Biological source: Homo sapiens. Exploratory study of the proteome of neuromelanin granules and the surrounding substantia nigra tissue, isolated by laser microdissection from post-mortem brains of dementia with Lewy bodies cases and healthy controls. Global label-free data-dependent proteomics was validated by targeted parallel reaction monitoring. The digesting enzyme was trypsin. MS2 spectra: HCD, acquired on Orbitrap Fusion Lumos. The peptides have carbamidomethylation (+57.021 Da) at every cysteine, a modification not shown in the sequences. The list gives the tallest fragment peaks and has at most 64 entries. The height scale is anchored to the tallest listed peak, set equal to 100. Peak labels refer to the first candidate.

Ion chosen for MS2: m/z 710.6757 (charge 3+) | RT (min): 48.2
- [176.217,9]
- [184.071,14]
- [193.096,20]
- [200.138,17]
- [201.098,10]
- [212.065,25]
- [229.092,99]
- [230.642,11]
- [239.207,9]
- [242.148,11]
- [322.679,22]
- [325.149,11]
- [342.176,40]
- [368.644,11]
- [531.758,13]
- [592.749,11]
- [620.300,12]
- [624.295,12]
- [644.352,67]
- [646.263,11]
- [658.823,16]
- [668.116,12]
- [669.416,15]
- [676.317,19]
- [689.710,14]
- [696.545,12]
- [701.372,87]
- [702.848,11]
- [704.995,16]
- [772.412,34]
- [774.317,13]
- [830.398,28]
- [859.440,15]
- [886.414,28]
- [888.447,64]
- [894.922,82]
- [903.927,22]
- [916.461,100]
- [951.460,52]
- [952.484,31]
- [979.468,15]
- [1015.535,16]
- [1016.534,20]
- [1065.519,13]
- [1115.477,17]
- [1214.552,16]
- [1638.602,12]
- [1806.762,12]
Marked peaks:
- 644.352: y5
- 322.679: y5++
- 701.372: y6
- 772.412: y7
- 859.440: y8
- 916.461: y9
- 1015.535: y10
- 830.398: y15++
- 894.922: y16++
- 951.460: y17++
- 229.092: b2
- 342.176: b3
- 1115.477: b9
- 1214.552: b10
- 886.414: y16-NH3++
- 212.065: b2-NH3
- 325.149: b3-NH3
- 201.098: a2
- 704.995: precursor-NH3+++
Best match: NNIEEEEKEVGSAGPVICR
Chance of being right: 0.99
Formula: C87H144N26O34S
Error: -0.3 ppm
Explained intensity: 62%
Bond coverage: 9 of 18
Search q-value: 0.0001
Protein: Proton myo-inositol cotransporter (SLC2A13, Q96QE2)
Position in protein: 297-315
Neutral mass: 2129.005 Da